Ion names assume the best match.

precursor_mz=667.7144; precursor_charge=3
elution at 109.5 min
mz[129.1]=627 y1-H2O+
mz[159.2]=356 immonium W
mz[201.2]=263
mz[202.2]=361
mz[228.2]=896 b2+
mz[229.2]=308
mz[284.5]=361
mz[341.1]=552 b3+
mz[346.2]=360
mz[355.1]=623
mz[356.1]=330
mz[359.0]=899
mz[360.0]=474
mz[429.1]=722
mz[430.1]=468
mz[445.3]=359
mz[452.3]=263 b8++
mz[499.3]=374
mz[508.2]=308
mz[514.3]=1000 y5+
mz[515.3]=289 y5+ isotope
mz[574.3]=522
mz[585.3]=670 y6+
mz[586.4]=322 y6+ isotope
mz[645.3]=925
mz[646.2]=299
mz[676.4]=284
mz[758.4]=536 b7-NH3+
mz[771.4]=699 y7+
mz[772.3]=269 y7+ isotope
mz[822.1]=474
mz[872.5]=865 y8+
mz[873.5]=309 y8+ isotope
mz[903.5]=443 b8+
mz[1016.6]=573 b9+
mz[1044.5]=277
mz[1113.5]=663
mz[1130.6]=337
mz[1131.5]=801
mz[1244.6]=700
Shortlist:
- VQIPHVTQLLTWAPVGNK (0.99)
Modified residues: none
Elemental formula: C93H149N25O24
Calculated mass: 2000.1207 Da
Bonds covered: 8 of 17
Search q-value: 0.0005
Protein: Fibroblast activation protein, alpha (fap, B0R1C4)
Order not shown by the fragments: V1-Q2, P4-Q8, P14-K18

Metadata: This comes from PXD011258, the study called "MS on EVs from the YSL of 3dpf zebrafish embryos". Source species: Danio rerio. Sample details: material: extracellular vesicles. Cleavage enzyme: trypsin. Fragmentation was carried out by HCD, with LTQ Orbitrap as the instrument. The fragment scans are low resolution (about ±0.5 m/z).